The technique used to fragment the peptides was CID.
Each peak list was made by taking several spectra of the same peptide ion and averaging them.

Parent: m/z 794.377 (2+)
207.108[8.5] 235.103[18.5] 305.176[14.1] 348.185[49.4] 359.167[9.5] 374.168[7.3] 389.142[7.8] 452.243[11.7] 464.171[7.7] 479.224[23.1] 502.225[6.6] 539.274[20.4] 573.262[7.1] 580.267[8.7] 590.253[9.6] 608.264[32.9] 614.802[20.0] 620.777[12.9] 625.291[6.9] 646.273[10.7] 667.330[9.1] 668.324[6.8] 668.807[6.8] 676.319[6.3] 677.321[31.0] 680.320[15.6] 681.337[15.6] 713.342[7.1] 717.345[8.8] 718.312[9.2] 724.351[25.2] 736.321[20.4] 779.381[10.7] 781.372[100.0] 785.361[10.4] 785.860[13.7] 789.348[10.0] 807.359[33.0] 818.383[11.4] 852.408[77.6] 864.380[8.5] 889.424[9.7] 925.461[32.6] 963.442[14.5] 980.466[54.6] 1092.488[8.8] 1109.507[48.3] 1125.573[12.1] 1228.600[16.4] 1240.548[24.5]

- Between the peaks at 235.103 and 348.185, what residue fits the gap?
  The observed gap, 113.082, agrees with the residue mass of leucine or isoleucine (L/I), 113.084.

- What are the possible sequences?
  SFLMEQAGGQSFTGK (prob. 99%)

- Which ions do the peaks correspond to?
  207.108 -> a_2+ | 235.103 -> b_2+ | 305.176 -> y_3+ | 348.185 -> b_3+ | 374.168 -> LME internal | 389.142 -> MEQ internal | 452.243 -> y_4+ | 479.224 -> b_4+ | 502.225 -> LMEQ internal | 539.274 -> y_5+ | 580.267 -> a_5+ | 590.253 -> b_5-H2O+ | 608.264 -> b_5+ | 620.777 -> y_12++ | 667.330 -> y_6+ | 668.324 -> y_6+ 13C | 668.807 -> y_13-NH3++ | 677.321 -> y_13++ | 718.312 -> b_6-H2O+ | 724.351 -> y_7+ | 736.321 -> b_6+ | 781.372 -> y_8+ | 785.361 -> p-H2O++ | 785.860 -> p-NH3++ | 789.348 -> b_7-H2O+ | 807.359 -> b_7+ | 852.408 -> y_9+ | 864.380 -> b_8+ | 963.442 -> y_10-NH3+ | 980.466 -> y_10+ | 1092.488 -> y_11-NH3+ | 1109.507 -> y_11+ | 1240.548 -> y_12+

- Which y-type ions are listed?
  y3, y4, y5, y6, y7, y8, y9, y10, y11, y12 and y13.

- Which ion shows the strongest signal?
  Identity of m/z 781.372: y_8+ - the last 8 residues (GGQSFTGK), charge 1+.

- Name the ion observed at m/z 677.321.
  The signal at m/z 677.321 is annotated y_13++: the last 13 residues (LMEQAGGQSFTGK), charge 2+.